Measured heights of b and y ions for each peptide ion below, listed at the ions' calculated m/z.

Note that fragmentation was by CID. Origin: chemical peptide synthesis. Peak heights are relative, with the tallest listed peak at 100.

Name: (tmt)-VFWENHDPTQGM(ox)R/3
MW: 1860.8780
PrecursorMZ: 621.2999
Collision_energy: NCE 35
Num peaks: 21
353.171 1 y6++
379.176 2 y3+
410.685 1 y7++
476.307 2 b2+
479.214 5 y8++
507.234 2 y4+
521.769 11 b6++
536.235 9 y9++
579.282 59 b7++
600.757 100 y10++
608.282 3 y5+
662.386 2 b3+
678.333 1 b9++
693.796 2 y11++
705.335 43 y6+
767.331 1 y12++
770.873 1 b11++
791.429 10 b4+
820.362 10 y7+
844.390 6 b12++
905.472 8 b5+

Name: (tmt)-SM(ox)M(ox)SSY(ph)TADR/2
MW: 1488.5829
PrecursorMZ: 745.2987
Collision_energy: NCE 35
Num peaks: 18
290.146 6 y2+
317.202 6 b1+
361.183 3 y3+
462.231 3 y4+
464.238 8 b2+
587.201 2 y9++
611.273 8 b3+
698.305 27 b4+
705.260 100 y5+
785.337 2 b5+
792.292 5 y6+
879.324 10 y7+
1026.360 6 y8+
1028.367 3 b6+
1129.414 2 b7+
1173.395 4 y9+
1200.452 7 b8+
1315.479 29 b9+

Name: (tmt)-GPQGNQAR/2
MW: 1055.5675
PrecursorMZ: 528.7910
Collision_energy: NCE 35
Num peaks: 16
175.119 36 y1+
246.156 4 y2+
287.192 45 b1+
337.172 2 y6++
374.215 3 y3+
384.244 6 b2+
385.699 11 y7++
488.258 11 y4+
512.303 100 b3+
545.279 28 y5+
569.324 35 b4+
673.338 8 y6+
683.367 45 b5+
770.390 60 y7+
811.426 54 b6+
882.463 73 b7+

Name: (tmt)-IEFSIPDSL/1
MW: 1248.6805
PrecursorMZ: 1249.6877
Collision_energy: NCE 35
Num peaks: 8
431.214 2 y4+
472.297 17 b2+
619.365 23 b3+
706.397 69 b4+
819.481 100 b5+
916.534 2 b6+
1031.561 64 b7+
1118.593 10 b8+

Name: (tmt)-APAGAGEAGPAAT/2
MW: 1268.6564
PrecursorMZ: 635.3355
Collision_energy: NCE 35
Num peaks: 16
301.207 17 b1+
359.193 25 y4+
398.260 8 b2+
416.214 33 y5+
469.297 17 b3+
487.251 33 y6+
526.319 25 b4+
597.356 100 b5+
616.294 17 y7+
673.315 8 y8+
783.420 58 b7+
801.374 8 y10+
854.457 75 b8+
911.478 67 b9+
969.464 17 y12+
1079.568 17 b11+

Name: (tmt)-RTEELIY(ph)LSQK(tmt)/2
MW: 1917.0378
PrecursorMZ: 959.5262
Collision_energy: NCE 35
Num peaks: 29
376.276 72 y1+
386.271 32 b1+
429.748 2 b5++
474.244 2 y5++
486.290 12 b6++
487.319 25 b2+
504.334 20 y2+
591.366 59 y3+
607.805 2 b7++
616.362 71 b3+
664.347 3 b8++
704.450 58 y4+
707.863 2 b9++
716.370 2 y9++
745.404 100 b4+
766.894 6 y10++
771.892 4 b10++
858.488 54 b5+
947.480 39 y5+
971.572 64 b6+
1060.564 33 y6+
1173.648 78 y7+
1214.602 31 b7+
1302.691 25 y8+
1327.686 42 b8+
1414.718 14 b9+
1431.733 9 y9+
1532.781 44 y10+
1542.777 33 b10+

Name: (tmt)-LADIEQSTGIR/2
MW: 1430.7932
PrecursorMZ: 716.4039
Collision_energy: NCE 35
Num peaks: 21
288.203 1 y2+
331.185 3 y6++
343.254 17 b1+
345.224 3 y3+
414.291 12 b2+
446.272 4 y4+
452.248 1 y8++
529.318 100 b3+
533.304 6 y5+
642.402 15 b4+
661.363 25 y6+
771.445 30 b5+
790.405 11 y7+
899.504 11 b6+
903.489 89 y8+
986.536 7 b7+
1018.516 17 y9+
1087.583 5 b8+
1089.553 32 y10+
1144.605 13 b9+
1257.689 17 b10+

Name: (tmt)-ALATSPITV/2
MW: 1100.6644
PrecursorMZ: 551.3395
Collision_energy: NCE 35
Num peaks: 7
219.134 42 y2+
429.271 58 y4+
485.328 8 b3+
516.303 12 y5+
586.376 15 b4+
673.408 69 b5+
883.545 100 b7+

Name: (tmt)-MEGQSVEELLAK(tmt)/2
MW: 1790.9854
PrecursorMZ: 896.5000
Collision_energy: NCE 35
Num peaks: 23
361.211 33 b1+
376.276 77 y1+
447.313 92 y2+
490.253 80 b2+
547.275 24 b3+
560.397 74 y3+
673.481 77 y4+
675.333 65 b4+
716.398 2 y11++
762.365 56 b5+
802.524 64 y5+
861.434 53 b6+
931.566 73 y6+
990.476 77 b7+
1030.635 38 y7+
1117.667 64 y8+
1119.519 100 b8+
1232.603 85 b9+
1245.725 12 y9+
1302.747 85 y10+
1345.687 89 b10+
1416.724 63 b11+
1431.789 42 y11+

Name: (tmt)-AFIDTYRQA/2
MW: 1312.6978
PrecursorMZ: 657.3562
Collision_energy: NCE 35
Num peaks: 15
301.207 9 b1+
374.215 2 y3+
448.276 13 b2+
507.256 1 y8++
537.278 3 y4+
548.803 58 b7++
561.360 13 b3+
612.832 23 b8++
638.326 100 y5+
676.387 94 b4+
753.353 7 y6+
777.434 13 b5+
866.437 8 y7+
940.498 8 b6+
1013.505 16 y8+

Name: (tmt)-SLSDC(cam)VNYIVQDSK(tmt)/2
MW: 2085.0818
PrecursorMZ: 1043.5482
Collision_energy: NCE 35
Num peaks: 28
317.202 6 b1+
376.276 11 y1+
430.286 10 b2+
463.308 100 y2+
517.318 9 b3+
578.335 19 y3+
632.345 97 b4+
647.864 1 y9++
706.393 38 y4+
792.376 27 b5+
805.462 60 y5+
885.451 1 y13++
891.444 25 b6+
918.546 33 y6+
1005.487 38 b7+
1081.609 23 y7+
1168.551 54 b8+
1195.652 36 y8+
1281.635 53 b9+
1294.720 12 y9+
1380.703 36 b10+
1454.751 68 y10+
1508.762 11 b11+
1569.778 9 y11+
1623.789 57 b12+
1656.810 12 y12+
1710.821 6 b13+
1769.894 5 y13+

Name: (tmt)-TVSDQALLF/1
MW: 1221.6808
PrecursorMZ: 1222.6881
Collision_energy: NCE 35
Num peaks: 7
430.286 4 b2+
517.318 3 b3+
632.345 45 b4+
760.404 23 b5+
831.441 53 b6+
944.525 99 b7+
1057.609 100 b8+

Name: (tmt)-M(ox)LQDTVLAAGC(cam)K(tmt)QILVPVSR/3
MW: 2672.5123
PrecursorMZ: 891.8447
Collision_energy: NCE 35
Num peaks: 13
458.272 3 y4+
670.425 1 y6+
733.375 1 b4+
743.442 1 y11++
778.961 1 y12++
814.479 1 y13++
871.021 100 y14++
971.079 4 y16++
1002.555 1 b14++
1028.593 2 y17++
1059.097 2 b15++
1092.622 1 y18++
1108.631 4 b16++